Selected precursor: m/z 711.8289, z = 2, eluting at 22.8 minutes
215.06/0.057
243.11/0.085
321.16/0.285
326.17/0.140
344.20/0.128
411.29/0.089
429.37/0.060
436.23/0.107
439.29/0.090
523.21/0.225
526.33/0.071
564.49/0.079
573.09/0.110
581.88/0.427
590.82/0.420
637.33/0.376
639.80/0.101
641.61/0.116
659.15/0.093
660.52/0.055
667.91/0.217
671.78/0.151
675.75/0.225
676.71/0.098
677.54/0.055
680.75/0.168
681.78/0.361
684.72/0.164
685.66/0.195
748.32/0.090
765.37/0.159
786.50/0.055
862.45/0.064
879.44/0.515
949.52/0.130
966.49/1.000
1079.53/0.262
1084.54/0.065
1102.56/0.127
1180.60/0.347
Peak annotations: 321.16 is y2 +C[Propionamide]K, 436.23 is y3 +D, 523.21 is y4 +S, 637.33 is y5 +N, 765.37 is y6 +Q, 879.44 is y7 +N, 966.49 is y8 +S, 1079.53 is y9 +L, 1180.60 is y10 +T, 590.82 is y10^2+, 243.11 is b2 +LE, 344.20 is b3 +T, 786.50 is b7, 1102.56 is b10 +NSD, 748.32 is y6-17, 862.45 is y7-17, 581.88 is y10-18^2+, 326.17 is b3-18, 439.29 is b4-18, 526.33 is b5-18, 1084.54 is b10-18, 215.06 is a2, 429.37 is a4
Candidate: LETLSNQNSDC[Propionamide]K (0.75) / another sequence or form (0.25)
Precursor neutral mass: 1421.643 Da

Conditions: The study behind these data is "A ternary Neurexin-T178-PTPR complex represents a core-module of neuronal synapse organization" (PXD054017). Organisms in this study: Mus musculus and Rattus norvegicus. Experimental condition: material: brain membrane fraction; genotype: NRX3 knockout; treatment: affinity purification with anti-NRX3; method: Orbitrap Elite, CID top10. Proteolytic enzyme: trypsin. Fragmentation: CID. Fragment masses are of low resolution, good to about 0.5 m/z.